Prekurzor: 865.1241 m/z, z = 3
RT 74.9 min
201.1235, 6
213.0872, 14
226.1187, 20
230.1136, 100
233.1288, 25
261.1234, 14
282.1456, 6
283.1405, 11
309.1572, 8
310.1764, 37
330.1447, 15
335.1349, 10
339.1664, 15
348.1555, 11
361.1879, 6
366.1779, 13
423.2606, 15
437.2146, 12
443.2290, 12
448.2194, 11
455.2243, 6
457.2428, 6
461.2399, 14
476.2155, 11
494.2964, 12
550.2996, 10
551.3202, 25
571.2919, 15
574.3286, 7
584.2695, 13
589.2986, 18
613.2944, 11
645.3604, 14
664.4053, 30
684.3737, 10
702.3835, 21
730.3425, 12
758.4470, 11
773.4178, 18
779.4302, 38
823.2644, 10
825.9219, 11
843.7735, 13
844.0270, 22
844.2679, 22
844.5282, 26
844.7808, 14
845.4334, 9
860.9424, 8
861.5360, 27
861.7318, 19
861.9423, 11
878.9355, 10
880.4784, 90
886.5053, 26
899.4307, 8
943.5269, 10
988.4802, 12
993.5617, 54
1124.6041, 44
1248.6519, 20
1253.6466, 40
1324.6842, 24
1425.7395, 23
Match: GAPYSIIALGPQTAEMITDLGAIYK
Confidence in the match: confident, 99%
Elemental formula: C118H189N27O36S
Mass error: -0.2 ppm
Backbone bonds with an ion: 19 of 24
Neutral mass: 2592.350 Da
Cleavage: one end was not made by the enzyme
Order not fixed by the main ion series: G1-P3, Y4-S5, P11-Q12, Y24-K25
Interpreted peaks:
201.1235, 6 "int SI"
213.0872, 14 "n/a"
226.1187, 20 "b3"
230.1136, 100 "int QT"
233.1288, 25 "int PY-CO"
261.1234, 14 "int PY"
282.1456, 6 "n/a"
283.1405, 11 "int GPQ"
309.1572, 8 "n/a"
310.1764, 37 "y2"
330.1447, 15 "int PYS-H2O"
335.1349, 10 "n/a"
339.1664, 15 "n/a"
348.1555, 11 "int PYS"
361.1879, 6 "n/a"
366.1779, 13 "n/a"
423.2606, 15 "y3"
437.2146, 12 "n/a"
443.2290, 12 "n/a"
448.2194, 11 "a5"
455.2243, 6 "n/a"
457.2428, 6 "n/a"
461.2399, 14 "int PYSI"
476.2155, 11 "b5"
494.2964, 12 "y4"
550.2996, 10 "n/a"
551.3202, 25 "y5"
571.2919, 15 "b6-H2O"
574.3286, 7 "int PYSII"
584.2695, 13 "n/a"
589.2986, 18 "b6"
613.2944, 11 "n/a"
645.3604, 14 "int PYSIIA"
664.4053, 30 "y6"
684.3737, 10 "b7-H2O"
702.3835, 21 "b7"
730.3425, 12 "n/a"
758.4470, 11 "n/a"
773.4178, 18 "b8"
779.4302, 38 "y7"
823.2644, 10 "n/a"
825.9219, 11 "y15^2"
843.7735, 13 "n/a"
844.0270, 22 "n/a"
844.2679, 22 "n/a"
844.5282, 26 "n/a"
844.7808, 14 "n/a"
845.4334, 9 "y16-H2O^2"
860.9424, 8 "n/a"
861.5360, 27 "n/a"
861.7318, 19 "n/a"
861.9423, 11 "n/a"
878.9355, 10 "n/a"
880.4784, 90 "y8"
886.5053, 26 "b9"
899.4307, 8 "n/a"
943.5269, 10 "b10"
988.4802, 12 "n/a"
993.5617, 54 "y9"
1124.6041, 44 "y10"
1248.6519, 20 "n/a"
1253.6466, 40 "y11"
1324.6842, 24 "y12"
1425.7395, 23 "y13"

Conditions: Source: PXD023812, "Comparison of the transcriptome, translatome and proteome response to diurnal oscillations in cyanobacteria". Organism: Synechocystis sp. PCC 6803 substr. GT-I. The sample: strain: PCC 6803 substrain GT-I; material: cells; medium: BG-11; setting: turbidostat photobioreactor, artificial day-night light regime, 7% CO2. Cleaved with trypsin. Peptides were fragmented with HCD and the spectra were recorded on Q Exactive HF.